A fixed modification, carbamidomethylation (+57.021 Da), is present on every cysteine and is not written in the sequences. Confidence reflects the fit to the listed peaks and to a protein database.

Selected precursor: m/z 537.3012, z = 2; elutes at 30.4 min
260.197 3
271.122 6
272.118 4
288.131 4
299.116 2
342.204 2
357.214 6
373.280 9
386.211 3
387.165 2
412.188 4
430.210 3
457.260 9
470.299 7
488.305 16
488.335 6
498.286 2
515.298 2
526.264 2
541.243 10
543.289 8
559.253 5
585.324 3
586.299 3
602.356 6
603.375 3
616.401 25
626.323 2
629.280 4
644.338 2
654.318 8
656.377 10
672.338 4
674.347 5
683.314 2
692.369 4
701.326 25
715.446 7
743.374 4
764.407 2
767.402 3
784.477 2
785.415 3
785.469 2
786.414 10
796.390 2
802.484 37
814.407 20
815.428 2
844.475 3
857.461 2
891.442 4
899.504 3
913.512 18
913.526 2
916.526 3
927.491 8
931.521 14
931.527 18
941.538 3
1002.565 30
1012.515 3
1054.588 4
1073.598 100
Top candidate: AAEWKDIIK [99%]
Modified residues: none; Theoretical neutral mass: 1072.5917 Da; Precursor mass error: -3.6 ppm; Explained intensity: 71%; Bond coverage: 8 of 8; Taxon: Caulobacter vibrioides; Precursor neutral mass: 1072.588 Da
Assigned peaks: 260.197 (y2) | 373.280 (y3) | 488.305 (y4) | 616.401 (y5) | 802.484 (y6) | 931.527 (y7) | 1002.565 (y8) | 586.299 (b5) | 701.326 (b6) | 814.407 (b7) | 927.491 (b8) | 470.299 (y4-H2O) | 784.477 (y6-H2O) | 785.469 (y6-NH3) | 913.512 (y7-H2O) | 457.260 (y7-H2O²⁺) | 683.314 (b6-H2O) | 796.390 (b7-H2O) | 786.414 (a7) | 899.504 (a8) | 1073.598 (prec) | 342.204 (internal DII) | 357.214 (internal KDI) | 387.165 (internal AEW) | 430.210 (internal WKD) | 543.289 (internal WKDI) | 559.253 (internal EWKD)

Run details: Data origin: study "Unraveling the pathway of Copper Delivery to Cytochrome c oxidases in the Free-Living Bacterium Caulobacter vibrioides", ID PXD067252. The sample analysed here came from Caulobacter vibrioides NA1000. Sample details: strain: NA1000; material: whole cells. Cleaved with trypsin. Recorded on timsTOF Pro.